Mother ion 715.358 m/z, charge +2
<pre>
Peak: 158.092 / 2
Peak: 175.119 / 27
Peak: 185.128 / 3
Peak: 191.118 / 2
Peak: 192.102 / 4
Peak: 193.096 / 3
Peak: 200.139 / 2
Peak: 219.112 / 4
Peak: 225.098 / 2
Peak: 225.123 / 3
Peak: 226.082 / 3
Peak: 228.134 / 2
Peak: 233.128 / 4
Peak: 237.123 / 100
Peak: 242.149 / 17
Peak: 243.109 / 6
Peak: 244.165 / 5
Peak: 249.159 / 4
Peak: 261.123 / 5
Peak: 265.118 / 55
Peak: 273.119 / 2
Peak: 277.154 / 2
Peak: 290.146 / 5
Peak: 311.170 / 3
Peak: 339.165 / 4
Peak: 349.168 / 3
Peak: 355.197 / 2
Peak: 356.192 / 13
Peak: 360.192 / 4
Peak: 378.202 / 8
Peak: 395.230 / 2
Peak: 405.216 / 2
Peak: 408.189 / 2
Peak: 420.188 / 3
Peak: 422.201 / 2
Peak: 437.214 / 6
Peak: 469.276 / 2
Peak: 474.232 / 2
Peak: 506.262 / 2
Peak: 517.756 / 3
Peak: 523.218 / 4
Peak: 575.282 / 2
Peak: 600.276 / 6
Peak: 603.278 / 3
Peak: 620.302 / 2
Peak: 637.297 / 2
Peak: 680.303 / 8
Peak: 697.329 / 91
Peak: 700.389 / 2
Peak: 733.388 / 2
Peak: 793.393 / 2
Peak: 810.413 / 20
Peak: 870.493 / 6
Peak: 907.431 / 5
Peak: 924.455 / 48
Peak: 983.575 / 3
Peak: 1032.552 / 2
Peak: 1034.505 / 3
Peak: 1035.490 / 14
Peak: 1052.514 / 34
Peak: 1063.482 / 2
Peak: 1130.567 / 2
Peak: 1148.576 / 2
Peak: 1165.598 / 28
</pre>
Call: TYLQNLPYFDR
Confidence: confident
Formula: C67H96N16O19
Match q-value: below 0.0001
Marked peaks: 175.119 y1+, 290.146 y2+, 437.214 y3+, 600.276 y4+, 697.329 y5+, 349.168 y5++, 810.413 y6+, 924.455 y7+, 1052.514 y8+, 1165.598 y9+, 265.118 b2+, 378.202 b3+, 506.262 b4+, 620.302 b5+, 733.388 b6+, 158.092 y1-NH3+, 273.119 y2-NH3+, 420.188 y3-NH3+, 680.303 y5-NH3+, 793.393 y6-NH3+, 907.431 y7-NH3+, 1034.505 y8-H2O+, 1035.490 y8-NH3+, 517.756 y8-H2O++, 1148.576 y9-NH3+, 360.192 b3-H2O+, 603.278 b5-NH3+, 237.123 a2+, 200.139 NL-CO internal, 228.134 NL internal, 233.128 PY-CO internal, 242.149 LQ internal, 243.109 QN internal, 249.159 YL-CO internal, 261.123 PY internal, 277.154 YL internal, 356.192 LQN internal, 405.216 YLQ internal, 408.189 PYF internal, 469.276 LQNL internal, 523.218 PYFD internal

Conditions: The study covers Alteromonas macleodii and Ruegeria pomeroyi DSS-3. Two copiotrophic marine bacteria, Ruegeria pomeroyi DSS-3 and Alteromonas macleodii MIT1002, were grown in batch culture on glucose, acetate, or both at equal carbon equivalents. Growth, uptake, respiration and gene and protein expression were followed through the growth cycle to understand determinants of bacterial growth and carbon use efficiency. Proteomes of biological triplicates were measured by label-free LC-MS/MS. Sample details: strain: DSS-3; material: cells; medium: acetate. The protease used was trypsin. Spectrometer: Orbitrap Fusion.